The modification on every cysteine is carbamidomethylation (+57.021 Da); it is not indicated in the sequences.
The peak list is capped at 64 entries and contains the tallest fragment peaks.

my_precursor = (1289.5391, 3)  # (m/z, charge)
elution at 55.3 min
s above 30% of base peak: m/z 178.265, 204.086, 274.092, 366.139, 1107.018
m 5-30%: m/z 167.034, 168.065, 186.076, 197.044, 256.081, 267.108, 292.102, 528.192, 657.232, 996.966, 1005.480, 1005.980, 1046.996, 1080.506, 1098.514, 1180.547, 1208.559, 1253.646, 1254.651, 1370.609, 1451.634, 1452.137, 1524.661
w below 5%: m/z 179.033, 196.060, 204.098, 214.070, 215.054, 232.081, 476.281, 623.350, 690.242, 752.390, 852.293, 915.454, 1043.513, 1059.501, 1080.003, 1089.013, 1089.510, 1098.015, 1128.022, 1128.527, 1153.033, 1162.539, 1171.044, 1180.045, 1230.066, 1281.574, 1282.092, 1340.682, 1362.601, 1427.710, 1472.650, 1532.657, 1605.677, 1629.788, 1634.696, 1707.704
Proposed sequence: HEN(+1856.66)TTSSPIQYEFSLTR
Match confidence: 90%
Monoisotopic mass: 3865.6046 Da
Error: -2.4 ppm
Share of listed intensity explained: 70%
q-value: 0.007
Observed mass: 3865.595 Da
Peak labels: y4 476.281; y5 623.350; y6 752.390; y7 915.454; y8 1043.513; y10 1253.646; y11 1340.682; y12 1427.710; b2 267.108; oxonium HexNAc-2H2O 168.065; oxonium HexNAc-H2O 186.076; oxonium HexNAc 204.086; oxonium NeuAc-H2O 274.092; oxonium NeuAc 292.102; oxonium HexHexNAc 366.139; oxonium Hex2HexNAc 528.192; oxonium HexHexNAcNeuAc 657.232; Y0 2+ 1005.480; Y1 2+ 1107.018; Y1+Fuc 2+ 1180.045; Y2 2+ 1208.559; Y5 2+ 1451.634; Y0 2+ iso1 1005.980; Y1+Fuc 2+ iso1 1180.547; y10 iso1 1254.651; Y5 2+ iso1 1452.137

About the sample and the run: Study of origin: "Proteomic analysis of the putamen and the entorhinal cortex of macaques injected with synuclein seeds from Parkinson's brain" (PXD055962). The sample: organism: Papio (baboon). The sample was digested using trypsin. Acquisition details: instrument Orbitrap Fusion Lumos, fragmentation HCD.